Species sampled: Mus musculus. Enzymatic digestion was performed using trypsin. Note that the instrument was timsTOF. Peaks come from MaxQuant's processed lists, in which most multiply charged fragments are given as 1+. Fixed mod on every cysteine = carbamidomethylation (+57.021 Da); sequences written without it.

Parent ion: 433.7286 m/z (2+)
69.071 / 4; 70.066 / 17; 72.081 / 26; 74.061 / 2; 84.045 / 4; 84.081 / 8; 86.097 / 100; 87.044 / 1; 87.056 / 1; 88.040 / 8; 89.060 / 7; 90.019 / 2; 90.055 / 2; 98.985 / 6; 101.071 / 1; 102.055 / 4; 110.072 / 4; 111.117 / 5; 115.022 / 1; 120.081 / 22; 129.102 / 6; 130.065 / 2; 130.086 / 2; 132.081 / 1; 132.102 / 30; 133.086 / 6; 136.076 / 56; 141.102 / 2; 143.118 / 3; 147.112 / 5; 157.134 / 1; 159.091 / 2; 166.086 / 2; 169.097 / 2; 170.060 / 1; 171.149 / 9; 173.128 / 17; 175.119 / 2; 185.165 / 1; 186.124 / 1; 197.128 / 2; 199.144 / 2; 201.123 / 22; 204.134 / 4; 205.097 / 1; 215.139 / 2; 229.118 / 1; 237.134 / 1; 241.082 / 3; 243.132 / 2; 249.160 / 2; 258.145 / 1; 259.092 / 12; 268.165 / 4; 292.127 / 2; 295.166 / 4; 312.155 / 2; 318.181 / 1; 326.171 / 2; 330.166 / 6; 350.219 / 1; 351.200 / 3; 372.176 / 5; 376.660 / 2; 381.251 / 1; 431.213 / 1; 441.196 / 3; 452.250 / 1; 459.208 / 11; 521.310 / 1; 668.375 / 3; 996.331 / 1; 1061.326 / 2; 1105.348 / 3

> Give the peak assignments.
132.10 y1 +L, 295.17 y2 +Y, 201.12 b2 +SL, 330.17 b3 +E, 459.21 b4 +E, 312.16 b3-18, 441.20 b4-18, 173.13 a2, 431.21 a4, 215.14 int. LE-28, 241.08 int. EE-18, 243.13 int. LE, 259.09 int. EE, 372.18 int. LEE, 84.05 immonium E-18, 86.10 immonium L/I, 102.06 immonium E, 136.08 immonium Y

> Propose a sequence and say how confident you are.
* SLEEIYL (probable, 95%)

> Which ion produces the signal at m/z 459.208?
Identity of m/z 459.208: b4 - the first 4 residues (SLEE), charge 1+.

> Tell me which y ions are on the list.
y1 and y2.

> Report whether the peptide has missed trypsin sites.
Missed sites: 0.